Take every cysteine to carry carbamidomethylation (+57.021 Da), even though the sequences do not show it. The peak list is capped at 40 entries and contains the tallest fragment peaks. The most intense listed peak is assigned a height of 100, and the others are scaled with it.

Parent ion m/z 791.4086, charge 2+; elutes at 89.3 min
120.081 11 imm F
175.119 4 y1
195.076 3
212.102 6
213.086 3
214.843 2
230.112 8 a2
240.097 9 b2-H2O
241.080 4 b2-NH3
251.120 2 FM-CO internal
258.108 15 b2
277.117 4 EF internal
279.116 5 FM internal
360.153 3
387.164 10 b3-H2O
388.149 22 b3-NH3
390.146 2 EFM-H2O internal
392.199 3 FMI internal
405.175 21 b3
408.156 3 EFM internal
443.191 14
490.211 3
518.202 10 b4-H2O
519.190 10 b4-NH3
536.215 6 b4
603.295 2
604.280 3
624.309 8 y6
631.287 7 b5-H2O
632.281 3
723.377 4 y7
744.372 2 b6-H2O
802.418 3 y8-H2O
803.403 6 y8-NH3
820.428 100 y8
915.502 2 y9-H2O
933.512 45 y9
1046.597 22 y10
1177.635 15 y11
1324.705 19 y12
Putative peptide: QEFMILPVGASSFR (prob. 99%)
Modifications: none
Error: +0.3 ppm
Share of listed intensity explained: 90%
Bonds covered: 8 of 13
Neutral mass: 1580.803 Da
Peptide ends: one end was not made by the enzyme
Order taken from the database: Q1-E2, G9-F13

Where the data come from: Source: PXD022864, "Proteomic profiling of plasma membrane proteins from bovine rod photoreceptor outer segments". Organisms in this study: Bos taurus and Mus musculus. Conditions of this sample: material: retina serial section; section number: 3. The protease used was trypsin. Spectra were acquired by HCD fragmentation; the instrument was Q Exactive HF.